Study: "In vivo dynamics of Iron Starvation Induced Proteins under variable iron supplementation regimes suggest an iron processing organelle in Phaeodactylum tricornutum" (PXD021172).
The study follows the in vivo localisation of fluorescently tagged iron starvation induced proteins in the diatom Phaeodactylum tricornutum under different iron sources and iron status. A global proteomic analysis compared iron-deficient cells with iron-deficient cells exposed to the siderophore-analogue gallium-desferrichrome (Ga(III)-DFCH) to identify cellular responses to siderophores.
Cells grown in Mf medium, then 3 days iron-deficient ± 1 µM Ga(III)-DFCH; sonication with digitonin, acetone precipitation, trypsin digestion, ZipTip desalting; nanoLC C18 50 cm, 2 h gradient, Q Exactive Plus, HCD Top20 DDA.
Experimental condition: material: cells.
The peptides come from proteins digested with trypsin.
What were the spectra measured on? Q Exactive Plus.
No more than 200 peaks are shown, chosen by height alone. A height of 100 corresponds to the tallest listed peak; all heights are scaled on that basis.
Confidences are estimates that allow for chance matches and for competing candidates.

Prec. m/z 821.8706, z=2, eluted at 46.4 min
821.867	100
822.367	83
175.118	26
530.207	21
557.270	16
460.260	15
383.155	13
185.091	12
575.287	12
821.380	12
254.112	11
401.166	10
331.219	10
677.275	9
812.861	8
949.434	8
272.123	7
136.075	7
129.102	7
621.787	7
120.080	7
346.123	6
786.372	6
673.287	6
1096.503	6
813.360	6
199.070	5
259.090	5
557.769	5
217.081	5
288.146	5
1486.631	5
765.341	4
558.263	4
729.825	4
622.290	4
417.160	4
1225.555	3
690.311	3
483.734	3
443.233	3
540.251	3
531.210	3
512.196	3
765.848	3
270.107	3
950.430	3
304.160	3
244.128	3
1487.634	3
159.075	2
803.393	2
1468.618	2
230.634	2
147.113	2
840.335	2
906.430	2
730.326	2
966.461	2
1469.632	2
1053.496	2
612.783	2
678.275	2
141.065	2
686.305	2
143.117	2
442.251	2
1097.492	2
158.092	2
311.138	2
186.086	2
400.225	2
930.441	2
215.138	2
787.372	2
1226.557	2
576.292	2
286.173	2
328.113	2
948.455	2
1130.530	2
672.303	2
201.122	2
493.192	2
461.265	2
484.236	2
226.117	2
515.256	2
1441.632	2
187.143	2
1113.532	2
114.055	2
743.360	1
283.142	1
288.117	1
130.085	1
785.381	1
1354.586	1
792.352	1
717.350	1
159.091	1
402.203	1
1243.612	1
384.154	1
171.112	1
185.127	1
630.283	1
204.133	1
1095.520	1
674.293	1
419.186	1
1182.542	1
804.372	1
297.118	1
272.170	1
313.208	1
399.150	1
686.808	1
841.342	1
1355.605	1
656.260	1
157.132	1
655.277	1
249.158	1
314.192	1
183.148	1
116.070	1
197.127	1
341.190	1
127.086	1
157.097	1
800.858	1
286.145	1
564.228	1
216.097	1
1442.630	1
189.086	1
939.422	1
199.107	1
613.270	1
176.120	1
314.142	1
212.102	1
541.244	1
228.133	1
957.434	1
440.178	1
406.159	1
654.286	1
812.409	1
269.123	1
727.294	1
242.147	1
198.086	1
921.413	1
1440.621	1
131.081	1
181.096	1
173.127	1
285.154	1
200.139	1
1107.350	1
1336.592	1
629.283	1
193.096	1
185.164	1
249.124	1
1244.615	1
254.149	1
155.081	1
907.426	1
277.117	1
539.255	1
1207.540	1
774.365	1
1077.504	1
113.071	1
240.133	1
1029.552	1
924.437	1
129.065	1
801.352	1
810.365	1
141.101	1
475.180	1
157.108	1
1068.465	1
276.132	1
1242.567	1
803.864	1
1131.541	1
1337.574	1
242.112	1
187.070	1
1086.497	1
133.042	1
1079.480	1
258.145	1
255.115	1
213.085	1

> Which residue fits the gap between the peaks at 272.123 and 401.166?
A difference of 129.043 is observed; it matches glutamate (E), residue mass 129.043.

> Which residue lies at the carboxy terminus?
Residue: arginine (R).

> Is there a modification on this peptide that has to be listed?
Yes, the peptide bears acetylation on the N-terminus.

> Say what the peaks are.
y1 = 175.12, y2 = 331.22, y3 = 460.26, y4 = 575.29, y5 = 690.31, y6 = 803.39, y6 2+ = 402.20, y7 = 966.46, y7 2+ = 483.73, y8 = 1113.53, y8 2+ = 557.27, y9 = 1242.57, y9 2+ = 621.79, y10 2+ = 686.31, y11 2+ = 729.83, y12 2+ = 765.34, b1 = 114.06, b2 = 185.09, b3 = 272.12, b4 = 401.17, b5 = 530.21, b6 = 677.28, b7 = 840.34, b12 = 1468.62, y1-H2O = 157.11, y1-NH3 = 158.09, y2-H2O = 313.21, y2-NH3 = 314.19, y3-H2O = 442.25, y3-NH3 = 443.23, y4-NH3 = 558.26, y5-H2O = 672.30, y5-NH3 = 673.29, y6-H2O = 785.38, y6-NH3 = 786.37, y7-H2O = 948.46, y7-NH3 = 949.43, y8-H2O = 1095.52, y8-NH3 = 1096.50, y9-H2O 2+ = 612.78, y9-NH3 2+ = 613.27, y10-NH3 = 1354.59, y11-H2O = 1440.62, b3-H2O = 254.11, b4-H2O = 383.16, b5-H2O = 512.20, a2 = 157.10, a3 = 244.13, precursor-H2O 2+ = 812.86, precursor 2+ = 821.87, int. AS-CO = 131.08, int. AS-H2O = 141.07, int. AS = 159.08, int. SE-CO = 189.09, int. SE-H2O = 199.07, int. SE = 217.08, int. EF-CO = 249.12, int. EE = 259.09, int. ASE-H2O = 270.11, int. EF = 277.12, int. FY-CO = 283.14, int. ASE = 288.12, int. FY = 311.14, int. SEE-H2O = 328.11, int. SEE = 346.12, int. EEF = 406.16, int. ASEE = 417.16, int. EFY = 440.18, int. SEEF = 493.19, immonium F = 120.08, immonium Y = 136.08, y1 isotope = 176.12, b3-H2O isotope = 255.12, b4-H2O isotope = 384.15, y3 isotope = 461.27, y7 2+ isotope = 484.24, b5 isotope = 531.21, y8 2+ isotope = 557.77, y4 isotope = 576.29, y9 2+ isotope = 622.29, y5-NH3 isotope = 674.29, b6 isotope = 678.28, y10 2+ isotope = 686.81, y11 2+ isotope = 730.33, y12 2+ isotope = 765.85, y6-NH3 isotope = 787.37, precursor-H2O 2+ isotope = 813.36, precursor 2+ isotope = 822.37, b7 isotope = 841.34, y7-NH3 isotope = 950.43, y11-H2O isotope = 1441.63, y11-H2O 2nd isotope = 1442.63, b12 isotope = 1469.63

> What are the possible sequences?
[Acetyl]-AASEEFYIDDERR, firm